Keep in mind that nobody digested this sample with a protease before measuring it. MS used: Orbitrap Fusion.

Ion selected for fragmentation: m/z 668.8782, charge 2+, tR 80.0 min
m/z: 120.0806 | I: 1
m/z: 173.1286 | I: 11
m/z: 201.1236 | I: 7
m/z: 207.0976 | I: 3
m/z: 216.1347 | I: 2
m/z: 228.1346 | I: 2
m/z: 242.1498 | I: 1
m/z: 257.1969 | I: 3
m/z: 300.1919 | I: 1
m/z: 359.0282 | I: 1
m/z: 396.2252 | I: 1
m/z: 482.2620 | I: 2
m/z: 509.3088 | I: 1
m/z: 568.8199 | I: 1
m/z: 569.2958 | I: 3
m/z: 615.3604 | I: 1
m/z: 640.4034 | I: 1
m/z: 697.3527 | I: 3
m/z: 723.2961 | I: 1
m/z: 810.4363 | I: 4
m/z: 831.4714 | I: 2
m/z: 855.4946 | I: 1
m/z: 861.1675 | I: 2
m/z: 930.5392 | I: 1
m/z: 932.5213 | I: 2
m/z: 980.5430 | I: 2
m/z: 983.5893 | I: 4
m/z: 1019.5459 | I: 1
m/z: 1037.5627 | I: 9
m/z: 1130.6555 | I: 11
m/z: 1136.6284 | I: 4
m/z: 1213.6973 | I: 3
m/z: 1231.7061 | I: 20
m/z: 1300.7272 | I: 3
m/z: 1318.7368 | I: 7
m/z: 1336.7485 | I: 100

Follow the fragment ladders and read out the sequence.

The precursor has m/z 668.8782 and charge 2+, which gives a neutral mass of 1335.742 Da.

y ions, from the C-terminus, starting at water plus a proton (19.018):
y2 207.0976: +188.0798 = tentatively G + M, or S + T, order unknown
y4 482.2620: +275.1644 = tentatively F + K, order unknown
y5 569.2958: +87.0338 = S
y6 697.3527: +128.0569 = Q
y7 810.4363: +113.0836 = L/I
y9 980.5430: +170.1067 = tentatively A + V, or G + L/I, order unknown
y10 1037.5627: +57.0197 = G
y11 1136.6284: +99.0657 = V
Remaining mass between the last y ion and MH+: 200.12 = tentatively L/I + S, or T + V, order unknown

The b series is read from the N-terminus and starts from a proton (1.007):
b2 201.1236: +200.1163 = tentatively L/I + S, or T + V, order unknown
b3 300.1919: +99.0683 = V
b(n) 640.4034: +340.2115 = an unread stretch
b(n) 855.4946: +215.0912 = tentatively N + T, or Q + S, order unknown
b(n) 983.5893: +128.0947 = K
b(n) 1130.6555: +147.0662 = F
b(n) 1231.7061: +101.0506 = T
From the final b ion to the whole peptide (MH+ minus water): 87.03 = S

Together the steps give <gap 200.1163>VG<gap 170.1067>LQSKFTS, with each open stretch written as its mass. Leu and Ile weigh the same, so both are written L.

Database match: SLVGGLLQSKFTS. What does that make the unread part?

200.1163 = SL (calculated 200.116)
170.1067 = GL (calculated 170.106)
Whole peptide: calculated 1335.740 Da, measured 1335.742.

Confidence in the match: almost certain
Assignments:
immonium F: 120.08
a2: 173.13
b2: 201.12
y2: 207.10
int(SK): 216.13
int(GGL): 228.13
int(LQ): 242.15
b3: 300.19
b5-H2O: 396.23
y4: 482.26
b6-H2O: 509.31
y11++: 568.82
y5: 569.30
b7: 640.40
y6: 697.35
y7: 810.44
b9: 855.49
y9: 980.54
b10: 983.59
y10-H2O: 1019.55
y10: 1037.56
b11: 1130.66
y11: 1136.63
b12-H2O: 1213.70
b12: 1231.71
p: 1336.75